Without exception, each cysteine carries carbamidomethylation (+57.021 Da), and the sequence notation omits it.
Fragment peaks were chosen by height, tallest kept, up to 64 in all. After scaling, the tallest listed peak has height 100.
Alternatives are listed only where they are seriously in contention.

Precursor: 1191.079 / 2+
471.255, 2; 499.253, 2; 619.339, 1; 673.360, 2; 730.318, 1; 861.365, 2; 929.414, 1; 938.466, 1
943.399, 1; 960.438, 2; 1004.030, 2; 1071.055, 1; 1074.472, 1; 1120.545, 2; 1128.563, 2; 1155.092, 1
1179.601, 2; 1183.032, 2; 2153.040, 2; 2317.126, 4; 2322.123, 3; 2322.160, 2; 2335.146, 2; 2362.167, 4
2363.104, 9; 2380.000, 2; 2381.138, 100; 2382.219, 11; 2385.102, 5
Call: LDGNVACMVNGAGLAM[Oxidation]ATMDIIK
How sure: 0.70
Other contenders: LDGNVACMVNGAGLAMATM[Oxidation]DIIK, probability 0.20
The peaks do not settle the modification site.
Source protein: Succinate--CoA ligase [ADP-forming] subunit beta (sucC, A0A3M7L5H1)
Fragment annotation (first sequence): {"a(5)": 471.255, "b(5)": 499.253, "y(5)": 619.339, "b(7)": 730.318, "b(8)": 861.365, "y(8)": 938.466, "b(9)-NH3": 943.399, "b(9)": 960.438, "b(10)": 1074.472, "y(11)": 1179.601, "y(21)": 2153.040, "p": 2381.138}

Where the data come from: Organism of origin: Chryseobacterium nematophagum. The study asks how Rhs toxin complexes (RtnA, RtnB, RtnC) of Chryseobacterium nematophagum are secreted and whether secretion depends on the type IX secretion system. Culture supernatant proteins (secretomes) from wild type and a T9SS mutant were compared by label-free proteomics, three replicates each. Experimental condition: material: culture supernatant (secreted proteins); time: overnight culture; extract: TCA precipitation. The protease here was trypsin. The data come from timsTOF HT.